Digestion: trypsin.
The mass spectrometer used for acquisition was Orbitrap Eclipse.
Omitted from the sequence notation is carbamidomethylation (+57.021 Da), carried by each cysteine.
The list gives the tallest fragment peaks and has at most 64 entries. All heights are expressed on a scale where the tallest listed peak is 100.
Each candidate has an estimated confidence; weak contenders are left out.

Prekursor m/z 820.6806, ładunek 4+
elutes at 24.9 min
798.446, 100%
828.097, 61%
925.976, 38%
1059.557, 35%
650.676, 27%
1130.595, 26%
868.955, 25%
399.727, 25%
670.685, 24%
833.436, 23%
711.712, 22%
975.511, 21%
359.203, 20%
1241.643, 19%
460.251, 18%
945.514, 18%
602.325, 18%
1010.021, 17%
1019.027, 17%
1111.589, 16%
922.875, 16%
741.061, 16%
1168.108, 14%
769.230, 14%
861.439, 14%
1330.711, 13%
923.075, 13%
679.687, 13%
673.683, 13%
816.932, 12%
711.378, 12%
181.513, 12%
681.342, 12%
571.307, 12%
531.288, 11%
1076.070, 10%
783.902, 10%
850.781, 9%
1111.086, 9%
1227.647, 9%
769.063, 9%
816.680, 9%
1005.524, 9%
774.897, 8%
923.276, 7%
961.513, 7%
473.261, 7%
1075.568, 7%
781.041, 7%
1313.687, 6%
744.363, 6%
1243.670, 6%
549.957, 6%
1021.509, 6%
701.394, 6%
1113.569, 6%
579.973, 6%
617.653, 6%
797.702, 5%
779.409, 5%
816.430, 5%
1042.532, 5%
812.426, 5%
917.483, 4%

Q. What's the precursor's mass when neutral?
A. In daltons, 3278.693, from (m/z − 1.00728) × 4.

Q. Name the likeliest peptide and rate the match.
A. RSSEGAGVLGARPSGPSVANVSLANFPVAATPSR (prob. 0.90)

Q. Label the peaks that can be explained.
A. 359.203 (y3 +PSR); 460.251 (y4 +T); 531.288 (y5 +A); 602.325 (y6 +A); 701.394 (y7 +V); 798.446 (y8 +P); 399.727 (y8^2+); 945.514 (y9 +F); 473.261 (y9^2+); 1059.557 (y10 +N); 1130.595 (y11 +A); 1243.670 (y12 +L); 1330.711 (y13 +S); 744.363 (b8); 571.307 (b12^2+); 783.902 (b17^2+); 833.436 (b18^2+ +V); 868.955 (b19^2+ +A); 925.976 (b20^2+ +N); 617.653 (b20^3+); 975.511 (b21^2+ +V); 650.676 (b21^3+); 1019.027 (b22^2+ +S); 679.687 (b22^3+); 1075.568 (b23^2+ +L); 1111.086 (b24^2+ +A); 741.061 (b24^3+); 1168.108 (b25^2+ +N); 1241.643 (b26^2+ +F); 828.097 (b26^3+); 1042.532 (y10-NH3); 1113.569 (y11-NH3); 1313.687 (y13-NH3); 774.897 (b17-H2O^2+); 1010.021 (b22-H2O^2+); 816.430 (parent-NH3^4+); 816.680 (parent-NH3^4+ isotope); 816.932 (parent-NH3^4+ 2nd isotope); 1076.070 (b23^2+ isotope); 1111.589 (b24^2+ isotope)

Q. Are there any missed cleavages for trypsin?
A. 1 (after R1).

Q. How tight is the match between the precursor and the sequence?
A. Theoretical m/z = 820.6853, thus error = -5.7 ppm.